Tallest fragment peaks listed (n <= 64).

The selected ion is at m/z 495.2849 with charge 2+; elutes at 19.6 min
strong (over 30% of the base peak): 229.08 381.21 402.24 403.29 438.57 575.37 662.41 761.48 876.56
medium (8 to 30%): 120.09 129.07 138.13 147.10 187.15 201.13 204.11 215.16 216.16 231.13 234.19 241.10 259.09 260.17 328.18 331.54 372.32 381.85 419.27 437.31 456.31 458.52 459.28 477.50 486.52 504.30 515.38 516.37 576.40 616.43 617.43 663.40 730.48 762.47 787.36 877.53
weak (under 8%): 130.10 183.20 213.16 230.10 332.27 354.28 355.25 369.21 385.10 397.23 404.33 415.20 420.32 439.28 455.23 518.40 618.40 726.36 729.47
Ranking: {"IDVSGVSKGK": 0.99}
PTMs: none | Precursor error: -0.1 ppm | Share of listed intensity explained: 63% | Source protein: Large ribosomal subunit protein uL3 (rplC, B8I7X9) | Position in protein: 109-118 | Organism: Ruminiclostridium cellulolyticum | Measured neutral mass: 988.555 Da
Assignments: 129.07 = y1-H2O, 147.10 = y1, 187.15 = y2-NH3, 201.13 = a2, 204.11 = y2, 229.08 = b2, 328.18 = b3, 332.27 = y3, 381.21 = y8²⁺, 397.23 = b4-H2O, 402.24 = y4-NH3, 415.20 = b4, 419.27 = y4, 420.32 = y4 13C, 438.57 = y9²⁺, 455.23 = b5-NH3, 486.52 = precursor-H2O²⁺, 518.40 = y5, 575.37 = y6, 576.40 = y6 13C, 662.41 = y7, 663.40 = y7 13C, 761.48 = y8, 762.47 = y8 13C, 876.56 = y9, 877.53 = y9 13C

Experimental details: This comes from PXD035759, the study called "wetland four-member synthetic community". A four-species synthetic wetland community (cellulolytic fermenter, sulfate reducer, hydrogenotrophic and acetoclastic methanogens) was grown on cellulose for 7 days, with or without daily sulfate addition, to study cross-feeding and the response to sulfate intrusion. Sample details: organism: Ruminiclostridium cellulolyticum + Desulfovibrio vulgaris + Methanospirillum hungatei + Methanosaeta concilii; strain: H10 + Hildenborough + JF-1 + GP6; material: cells (quad-culture cell pellet); medium: modified VM medium with 10 g/L cellulose. Protease for the digest: trypsin. Instrument used: LTQ Orbitrap Elite. Fragmentation used: HCD. Fragment m/z values are accurate only to about 0.5.